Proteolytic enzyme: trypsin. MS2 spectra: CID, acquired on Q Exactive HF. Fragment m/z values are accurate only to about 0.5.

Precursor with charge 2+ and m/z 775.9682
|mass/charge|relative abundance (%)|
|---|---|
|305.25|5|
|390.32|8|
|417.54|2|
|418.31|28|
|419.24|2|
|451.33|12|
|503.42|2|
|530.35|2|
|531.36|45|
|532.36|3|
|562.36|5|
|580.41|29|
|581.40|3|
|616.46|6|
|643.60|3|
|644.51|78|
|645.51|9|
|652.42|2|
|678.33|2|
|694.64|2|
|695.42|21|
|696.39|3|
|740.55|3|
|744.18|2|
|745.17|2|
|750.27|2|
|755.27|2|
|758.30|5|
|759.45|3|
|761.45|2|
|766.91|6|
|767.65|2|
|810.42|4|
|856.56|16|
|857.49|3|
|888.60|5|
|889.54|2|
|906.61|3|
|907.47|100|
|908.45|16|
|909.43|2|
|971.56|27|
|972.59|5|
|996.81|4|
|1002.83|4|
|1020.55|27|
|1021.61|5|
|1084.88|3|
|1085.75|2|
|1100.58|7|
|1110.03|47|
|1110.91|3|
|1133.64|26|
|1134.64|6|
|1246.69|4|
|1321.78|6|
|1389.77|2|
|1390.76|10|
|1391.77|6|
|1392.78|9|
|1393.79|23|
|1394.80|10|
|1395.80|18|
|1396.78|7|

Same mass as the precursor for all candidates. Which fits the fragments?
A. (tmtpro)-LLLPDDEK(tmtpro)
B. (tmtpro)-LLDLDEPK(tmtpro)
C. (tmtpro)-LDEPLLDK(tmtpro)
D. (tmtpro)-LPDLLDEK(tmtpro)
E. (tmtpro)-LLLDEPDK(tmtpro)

(A)
The b and y ions that match come to 13 for A, 7 for B, 6 for C, 8 for D and 10 for E.

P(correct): 0.99
Labelled peaks:
y5	907.47
b3	644.51
b2	531.36
y2	580.41
b1	418.31
b6	971.56
y6	1020.55
y7	1133.64
y3	695.42
b5	856.56
y5 isotope	908.45
y1	451.33
b3 isotope	645.51
a1	390.32
b7	1100.58
y7 isotope	1134.64
a3	616.46
y6 isotope	1021.61
y2-H2O	562.36
b6 isotope	972.59
y4	810.42
b2 isotope	532.36
b5 isotope	857.49
y2 isotope	581.40
y3 isotope	696.39
a2	503.42
b1 isotope	419.24
y3-NH3	678.33